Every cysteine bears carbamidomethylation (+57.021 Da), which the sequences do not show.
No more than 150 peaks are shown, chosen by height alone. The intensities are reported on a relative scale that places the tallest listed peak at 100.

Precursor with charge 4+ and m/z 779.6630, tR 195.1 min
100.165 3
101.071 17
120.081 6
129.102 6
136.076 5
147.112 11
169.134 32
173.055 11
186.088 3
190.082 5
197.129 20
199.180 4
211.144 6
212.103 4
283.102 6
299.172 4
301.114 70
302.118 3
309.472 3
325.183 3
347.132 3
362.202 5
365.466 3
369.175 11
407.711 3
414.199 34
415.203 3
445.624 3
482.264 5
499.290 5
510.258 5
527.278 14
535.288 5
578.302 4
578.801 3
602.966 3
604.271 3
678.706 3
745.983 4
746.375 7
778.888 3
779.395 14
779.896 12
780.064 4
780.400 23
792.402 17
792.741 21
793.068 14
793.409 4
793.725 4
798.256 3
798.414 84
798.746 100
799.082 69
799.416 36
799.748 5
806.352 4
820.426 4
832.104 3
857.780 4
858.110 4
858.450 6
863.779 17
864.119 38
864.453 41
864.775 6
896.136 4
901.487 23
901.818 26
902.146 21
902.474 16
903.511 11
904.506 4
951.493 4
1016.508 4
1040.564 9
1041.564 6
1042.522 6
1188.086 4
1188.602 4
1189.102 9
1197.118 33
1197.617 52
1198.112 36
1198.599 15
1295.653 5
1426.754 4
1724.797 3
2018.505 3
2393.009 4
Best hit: DGQILPVPNVVVRDVACGAN(deam)HTLVLDSQK, probability 0.75 / DGQILPVPN(deam)VVVRDVACGANHTLVLDSQK, probability 0.15
Localization is not certain.
Protein match: Protein RCC2 (RCC2, Q9P258)
Neutral mass: 3114.623 Da
Peaks accounted for, assuming the first:
147.112 y1
362.202 y3
903.511 y8
1040.564 y9
578.302 y10++
1197.118 y22++
798.414 y22+++
863.779 y24+++
901.487 y25+++
173.055 b2
301.114 b3
414.199 b4
527.278 b5
129.102 y1-H2O
1188.086 y22-H2O++
283.102 b3-H2O
510.258 b5-NH3
499.290 a5
169.134 int PV-CO
186.088 int GQ
197.129 int PV
211.144 int LP
212.103 int PN
299.172 int GQI
101.071 Q immonium
302.118 b3 isotope
415.203 b4 isotope
578.801 y10++ isotope
798.746 y22+++ isotope
799.082 y22+++ 2nd isotope
799.416 y22+++ 3rd isotope
864.119 y24+++ isotope
864.453 y24+++ 2nd isotope
901.818 y25+++ isotope
902.146 y25+++ 2nd isotope
902.474 y25+++ 3rd isotope
904.506 y8 isotope
1041.564 y9 isotope
1197.617 y22++ isotope
1198.112 y22++ 2nd isotope

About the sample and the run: The sample originates from Homo sapiens. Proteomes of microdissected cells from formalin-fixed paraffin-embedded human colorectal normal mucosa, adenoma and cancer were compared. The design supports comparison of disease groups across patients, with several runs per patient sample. Experimental condition: material: colorectal tissue, microdissected cells (FFPE); clinical group: adenoma. Digestion: trypsin. Fragmentation: HCD.